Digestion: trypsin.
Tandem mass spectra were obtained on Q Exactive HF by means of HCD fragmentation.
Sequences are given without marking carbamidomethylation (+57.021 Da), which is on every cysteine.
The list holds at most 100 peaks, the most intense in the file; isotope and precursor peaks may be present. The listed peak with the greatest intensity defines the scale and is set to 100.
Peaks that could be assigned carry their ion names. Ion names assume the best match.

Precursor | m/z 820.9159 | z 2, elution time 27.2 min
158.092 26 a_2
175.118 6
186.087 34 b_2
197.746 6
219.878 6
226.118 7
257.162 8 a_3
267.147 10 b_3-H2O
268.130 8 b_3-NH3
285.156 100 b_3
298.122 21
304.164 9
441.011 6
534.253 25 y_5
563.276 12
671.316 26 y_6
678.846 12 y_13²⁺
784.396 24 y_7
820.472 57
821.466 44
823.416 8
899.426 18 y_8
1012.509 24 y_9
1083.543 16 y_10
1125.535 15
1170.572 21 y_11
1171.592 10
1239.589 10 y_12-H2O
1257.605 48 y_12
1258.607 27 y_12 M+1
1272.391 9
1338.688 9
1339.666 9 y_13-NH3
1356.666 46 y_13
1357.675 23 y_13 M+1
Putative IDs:
1. NAVVSSAIDLHGENSK, near certain, 99%
Mods: none | Molecular formula: C68H113N21O26 | Error: +0.4 ppm | Share of listed intensity explained: 70% | Bond coverage: 10 of 15 | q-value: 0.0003 | Order taken from the database: N1-A2, G12-K16